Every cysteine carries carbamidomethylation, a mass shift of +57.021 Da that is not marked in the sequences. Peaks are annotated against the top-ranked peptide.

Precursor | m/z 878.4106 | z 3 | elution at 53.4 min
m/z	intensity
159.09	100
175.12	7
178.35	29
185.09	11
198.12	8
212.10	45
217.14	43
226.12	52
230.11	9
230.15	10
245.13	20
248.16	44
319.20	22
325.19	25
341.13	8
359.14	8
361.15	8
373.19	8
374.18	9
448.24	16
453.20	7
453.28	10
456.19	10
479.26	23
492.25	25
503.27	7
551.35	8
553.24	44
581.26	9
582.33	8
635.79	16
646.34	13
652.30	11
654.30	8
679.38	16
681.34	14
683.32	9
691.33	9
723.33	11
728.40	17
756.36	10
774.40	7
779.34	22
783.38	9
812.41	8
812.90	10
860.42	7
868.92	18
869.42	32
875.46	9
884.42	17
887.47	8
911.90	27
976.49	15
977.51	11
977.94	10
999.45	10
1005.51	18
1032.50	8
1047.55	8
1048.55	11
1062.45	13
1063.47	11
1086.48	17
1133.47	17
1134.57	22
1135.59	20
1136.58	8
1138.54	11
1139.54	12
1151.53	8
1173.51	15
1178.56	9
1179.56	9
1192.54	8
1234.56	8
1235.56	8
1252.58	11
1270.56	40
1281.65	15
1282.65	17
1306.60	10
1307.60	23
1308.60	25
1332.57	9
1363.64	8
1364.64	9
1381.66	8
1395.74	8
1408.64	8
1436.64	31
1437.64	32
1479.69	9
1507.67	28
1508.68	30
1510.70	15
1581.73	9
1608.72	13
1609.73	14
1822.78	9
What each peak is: 159.09 immonium W; 325.19 internal-PNI; 341.13 b3-H2O; 359.14 b3; 373.19 internal-PQF; 453.28 internal-PNIK; 456.19 b4; 492.25 y4; 553.24 internal-PPGWD; 635.79 y12^2+; 683.32 b6; 783.38 y7; 884.42 y8; 911.90 y17^2+; 999.45 y9; 1005.51 b9; 1032.50 y19^2+; 1086.48 y10; 1173.51 y11; 1252.58 y12-H2O; 1270.56 y12; 1363.64 b12; 1364.64 b12 iso1; 1822.78 y17
Candidate: GDWPNIKPPGWDPSSDTGPHPQFT
ID confidence: 99%
Calculated mass: 2632.1983 Da; Bond coverage: 13 of 23; Precursor neutral mass: 2632.210 Da; Order not fixed by the main ion series: G1-W3, G10-D12, G18-H20, P21-T24
Probable second peptide in the scan: MLEEIEREFEEATK, charge 2, m/z 877.42; its peaks: 245.13 b2; 248.16 y2; 319.20 y3; 374.18 b3; 448.24 y4; 1138.54 y9; 1306.60 b10

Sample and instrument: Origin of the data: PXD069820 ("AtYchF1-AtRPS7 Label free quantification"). The specimen is from Arabidopsis thaliana. Enzymatic digestion was performed using trypsin. Fragment spectra were generated by HCD and measured on Orbitrap Fusion Lumos.